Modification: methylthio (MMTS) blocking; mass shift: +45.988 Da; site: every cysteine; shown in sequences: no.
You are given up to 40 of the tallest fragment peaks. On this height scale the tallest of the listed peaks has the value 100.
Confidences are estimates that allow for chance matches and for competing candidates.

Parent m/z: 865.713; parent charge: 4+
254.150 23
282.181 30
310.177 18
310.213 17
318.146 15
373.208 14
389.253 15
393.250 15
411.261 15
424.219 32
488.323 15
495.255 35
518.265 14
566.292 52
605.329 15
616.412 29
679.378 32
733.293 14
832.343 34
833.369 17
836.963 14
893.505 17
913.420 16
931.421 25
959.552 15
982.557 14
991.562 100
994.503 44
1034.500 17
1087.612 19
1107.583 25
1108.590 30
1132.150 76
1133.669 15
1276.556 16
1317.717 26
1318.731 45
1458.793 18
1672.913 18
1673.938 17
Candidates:
- GTITYYTSFYPALPVLTLEEIQDLDKVNKK - good
Monoisotopic mass: 3458.8225 Da
Bonds covered: 13 of 29
Protein: Tricalbin-1 (TCB1, Q12466)
Protein positions: 778-807
Precursor neutral mass: 3458.823 Da
Order not shown by the fragments: G1-T4, Y5-F9, P11-L13, P14-V15, T17-L18, E19-I21, L24-D25, N28-K30
Marked peaks: 991.562 is y(17)^2+; 1132.150 is y(20)^2+; 282.181 is y(7)^3+; 616.412 is y(5); 254.150 is b(3)-H2O; 1087.612 is y(9); 1672.913 is y(14); 1458.793 is y(12); 310.213 is internal-LPV; 893.505 is y(15)^2+; 1034.500 is b(9); 411.261 is internal-PVLT; 959.552 is y(8); 389.253 is y(3); 488.323 is y(4); 982.557 is y(17)-H2O^2+; 518.265 is b(5)-H2O; 836.963 is y(14)^2+; 373.208 is b(4)
Likely also present: ATGQEMDVVSEEPLIEWLAANYK, 3+, precursor 865.09. Ions: 310.177 is y(2); 424.219 is y(3); 495.255 is y(4); 566.292 is y(5); 679.378 is y(6); 931.421 is b(9); 994.503 is y(8); 1107.583 is y(9); 1317.717 is y(11)

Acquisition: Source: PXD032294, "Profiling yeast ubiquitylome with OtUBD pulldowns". Material from Saccharomyces cerevisiae was analysed. Sample conditions: material: whole cell lysate, affinity pulldown eluate; medium: YPD; time: mid-exponential phase. The protease used was trypsin. Tandem mass spectra were obtained on Q Exactive.